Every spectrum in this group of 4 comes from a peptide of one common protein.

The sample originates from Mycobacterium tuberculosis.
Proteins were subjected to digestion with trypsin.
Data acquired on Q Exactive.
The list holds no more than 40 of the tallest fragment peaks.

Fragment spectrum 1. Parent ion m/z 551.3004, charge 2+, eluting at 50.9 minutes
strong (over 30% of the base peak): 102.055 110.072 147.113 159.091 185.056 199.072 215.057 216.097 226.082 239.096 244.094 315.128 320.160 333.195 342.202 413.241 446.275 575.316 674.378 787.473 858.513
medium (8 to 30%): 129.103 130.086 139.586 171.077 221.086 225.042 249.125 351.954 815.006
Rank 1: NEALVEIWK - 0.99
Ions assigned: y1 147.113 | y2 333.195 | y3 446.275 | y4 575.316 | y5 674.378 | y6 787.473 | y7 858.513 | b2 244.094 | b3 315.128 | y1-H2O 129.103 | y1-NH3 130.086 | b2-H2O 226.082 | a2 216.097 | int(LVE) 342.202 | int(EALV) 413.241 | imm E 102.055 | imm W 159.091

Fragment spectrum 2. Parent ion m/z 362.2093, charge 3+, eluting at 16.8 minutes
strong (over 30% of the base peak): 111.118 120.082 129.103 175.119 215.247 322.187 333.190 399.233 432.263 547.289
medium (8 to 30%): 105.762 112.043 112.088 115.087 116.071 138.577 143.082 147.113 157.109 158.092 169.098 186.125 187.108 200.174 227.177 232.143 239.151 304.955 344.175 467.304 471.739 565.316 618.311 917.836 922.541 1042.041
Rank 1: GKAPIADVTGR - 0.99
Ions assigned: y1 175.119 | y2 232.143 | y3 333.190 | y4 432.263 | y5 547.289 | y6 618.311 | b2 186.125 | b5 467.304 | y1-H2O 157.109 | y1-NH3 158.092 | b2-NH3 169.098 | b3-H2O 239.151 | b3-H2O^2 120.082 | imm R-NH3 112.088

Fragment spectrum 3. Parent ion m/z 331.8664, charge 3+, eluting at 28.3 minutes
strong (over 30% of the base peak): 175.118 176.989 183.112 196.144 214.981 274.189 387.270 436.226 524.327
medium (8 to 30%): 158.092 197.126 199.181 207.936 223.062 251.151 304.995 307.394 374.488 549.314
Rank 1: EVQIHLVR - 0.98
Ions assigned: y1 175.118 | y2 274.189 | y3 387.270 | y4 524.327 | y1-NH3 158.092

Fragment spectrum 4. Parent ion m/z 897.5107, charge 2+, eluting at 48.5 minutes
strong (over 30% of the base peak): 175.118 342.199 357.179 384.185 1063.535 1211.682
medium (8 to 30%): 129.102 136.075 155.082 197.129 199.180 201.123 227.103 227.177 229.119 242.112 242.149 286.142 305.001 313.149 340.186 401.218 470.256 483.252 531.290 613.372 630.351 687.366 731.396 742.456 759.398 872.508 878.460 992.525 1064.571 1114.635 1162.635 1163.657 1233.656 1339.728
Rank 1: LIDLGAPEIIVNNEKR - 0.99
Ions assigned: y1 175.118 | y6 759.398 | y7 872.508 | y9 1114.635 | y10 1211.682 | y12 1339.728 | b2 227.177 | b3 342.199 | a2 199.180 | int(LGA) 242.149 | int(DLG) 286.142 | int(PEI) 340.186 | int(DLGA) 357.179

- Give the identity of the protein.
  DNA-directed RNA polymerase subunit beta' (rpoC, P9WGY7).

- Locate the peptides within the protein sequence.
  LIDLGAPEIIVNNEKR (357-372), NEALVEIWK (771-779), GKAPIADVTGR (1042-1052), EVQIHLVR (1129-1136).

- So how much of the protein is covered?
  covered=44; length=1316 residues; coverage=3%